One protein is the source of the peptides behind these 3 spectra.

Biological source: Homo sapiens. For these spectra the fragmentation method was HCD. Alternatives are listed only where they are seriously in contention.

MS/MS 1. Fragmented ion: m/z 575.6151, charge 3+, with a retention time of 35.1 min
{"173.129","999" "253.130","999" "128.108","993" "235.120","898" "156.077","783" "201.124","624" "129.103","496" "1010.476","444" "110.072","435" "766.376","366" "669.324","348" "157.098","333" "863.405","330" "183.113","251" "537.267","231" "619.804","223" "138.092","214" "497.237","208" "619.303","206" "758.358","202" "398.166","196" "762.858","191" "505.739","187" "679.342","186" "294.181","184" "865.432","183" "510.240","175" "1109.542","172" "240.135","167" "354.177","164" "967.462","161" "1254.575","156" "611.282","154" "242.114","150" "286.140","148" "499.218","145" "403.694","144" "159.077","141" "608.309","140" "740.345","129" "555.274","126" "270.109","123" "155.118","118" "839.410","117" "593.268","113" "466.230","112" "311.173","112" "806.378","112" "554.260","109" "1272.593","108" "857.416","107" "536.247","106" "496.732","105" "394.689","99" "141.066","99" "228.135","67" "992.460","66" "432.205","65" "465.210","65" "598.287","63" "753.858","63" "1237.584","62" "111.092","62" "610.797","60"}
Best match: VTGTEGAVFGHSVETPH
Confidence in the match: 0.99
Other possibilities: none found
Peak assignments: y1 at 156.077, y2 at 253.130, y3 at 354.177, y4(2+) at 242.114, y6 at 669.324, y7 at 806.378, y7(2+) at 403.694, y8 at 863.405, y8(2+) at 432.205, y9 at 1010.476, y9(2+) at 505.739, y10 at 1109.542, y10(2+) at 555.274, y12(2+) at 619.303, y15(2+) at 762.858, b2 at 201.124, y2-H2O at 235.120, y4-H2O at 465.210, y7-H2O(2+) at 394.689, y9-H2O at 992.460, y9-H2O(2+) at 496.732, y15-H2O(2+) at 753.858, b2-H2O at 183.113, b3-H2O at 240.135, b7-H2O at 598.287, a2 at 173.129, internal-TG-H2O at 141.066, internal-TG at 159.077, internal-GAV at 228.135, Imm-H at 110.072, y12(2+) isotope at 619.804
Another precursor seems to contribute: GVQVSAAAGDFK (2+, m/z 575.30): b2 at 157.098, y2 at 294.181, y4 at 466.230, y5 at 537.267, y6 at 608.309, y7 at 679.342, y8 at 766.376

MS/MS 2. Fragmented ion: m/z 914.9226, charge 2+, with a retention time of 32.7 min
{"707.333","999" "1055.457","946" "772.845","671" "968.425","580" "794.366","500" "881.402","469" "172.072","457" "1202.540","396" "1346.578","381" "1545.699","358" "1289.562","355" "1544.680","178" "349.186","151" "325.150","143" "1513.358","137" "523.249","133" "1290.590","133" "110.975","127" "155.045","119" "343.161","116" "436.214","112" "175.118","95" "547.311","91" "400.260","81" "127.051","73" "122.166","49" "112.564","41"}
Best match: GNLPTGSFSSSSPSSSSSR
Confidence in the match: 0.99
Other possibilities: none found
Peak assignments: y1 at 175.118, y3 at 349.186, y4 at 436.214, y5 at 523.249, y7 at 707.333, y8 at 794.366, y9 at 881.402, y10 at 968.425, y11 at 1055.457, y12 at 1202.540, y13 at 1289.562, y14 at 1346.578, y16 at 1544.680, y16(2+) at 772.845, b2 at 172.072, b2-NH3 at 155.045, internal-PTGS at 343.161

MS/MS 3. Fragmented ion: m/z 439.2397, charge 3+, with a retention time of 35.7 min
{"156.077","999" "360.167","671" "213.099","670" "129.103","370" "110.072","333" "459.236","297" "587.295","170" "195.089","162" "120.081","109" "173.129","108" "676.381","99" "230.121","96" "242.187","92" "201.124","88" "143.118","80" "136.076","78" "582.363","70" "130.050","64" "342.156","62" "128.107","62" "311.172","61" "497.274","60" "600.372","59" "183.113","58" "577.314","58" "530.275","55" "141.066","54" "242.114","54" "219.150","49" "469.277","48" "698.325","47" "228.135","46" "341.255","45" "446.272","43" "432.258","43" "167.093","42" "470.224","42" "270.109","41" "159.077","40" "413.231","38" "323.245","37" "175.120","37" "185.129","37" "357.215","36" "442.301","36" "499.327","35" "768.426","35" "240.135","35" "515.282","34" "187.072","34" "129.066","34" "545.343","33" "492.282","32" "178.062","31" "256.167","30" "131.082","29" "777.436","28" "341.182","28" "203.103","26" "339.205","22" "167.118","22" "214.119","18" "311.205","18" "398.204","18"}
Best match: LKVTGTEGAVFGH
Confidence in the match: 0.98
Other possibilities: none found
Peak assignments: y1 at 156.077, y2 at 213.099, y3 at 360.167, y4 at 459.236, y4(2+) at 230.121, y5 at 530.275, y6 at 587.295, b2 at 242.187, b3 at 341.255, b4 at 442.301, b5 at 499.327, b6 at 600.372, y2-H2O at 195.089, y3-H2O at 342.156, y7-H2O at 698.325, b3-H2O at 323.245, b6-H2O at 582.363, b8-H2O at 768.426, internal-GA at 129.066, internal-TG-CO at 131.082, internal-TG-H2O at 141.066, internal-TG at 159.077, internal-VT-CO at 173.129, internal-VT-H2O at 183.113, internal-EG at 187.072, internal-VT at 201.124, internal-GAV at 228.135, Imm-H at 110.072, Imm-F at 120.081

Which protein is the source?
Zeta-sarcoglycan (SGCZ, Q96LD1).

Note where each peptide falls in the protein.
LKVTGTEGAVFGH (166-178), VTGTEGAVFGHSVETPH (168-184), GNLPTGSFSSSSPSSSSSR (246-264).

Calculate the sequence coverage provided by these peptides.
Of the 299 residues in the protein, the peptides cover 38, or 13%.